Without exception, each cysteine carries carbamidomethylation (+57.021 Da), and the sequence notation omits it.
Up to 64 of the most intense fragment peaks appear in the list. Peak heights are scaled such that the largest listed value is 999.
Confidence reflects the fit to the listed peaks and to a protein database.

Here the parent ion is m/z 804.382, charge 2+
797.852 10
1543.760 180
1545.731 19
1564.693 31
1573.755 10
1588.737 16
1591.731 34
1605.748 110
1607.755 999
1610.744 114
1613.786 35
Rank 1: AAM(ox)RETWLSENQR [toss-up, 60%]; or none of these [toss-up, 40%]
Annotated peaks:
797.852 10 ?
1543.760 180 ?
1545.731 19 ?
1564.693 31 ?
1573.755 10 ?
1588.737 16 ?
1591.731 34 ?
1605.748 110 ?
1607.755 999 p
1610.744 114 ?
1613.786 35 ?

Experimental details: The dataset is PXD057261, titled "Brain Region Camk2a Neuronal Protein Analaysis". The sample material stems from Mus musculus. The sample: extract: BONCAT-labelled protein enrichment (DBCO beads). Cleavage enzyme: trypsin. These spectra were measured on timsTOF Pro.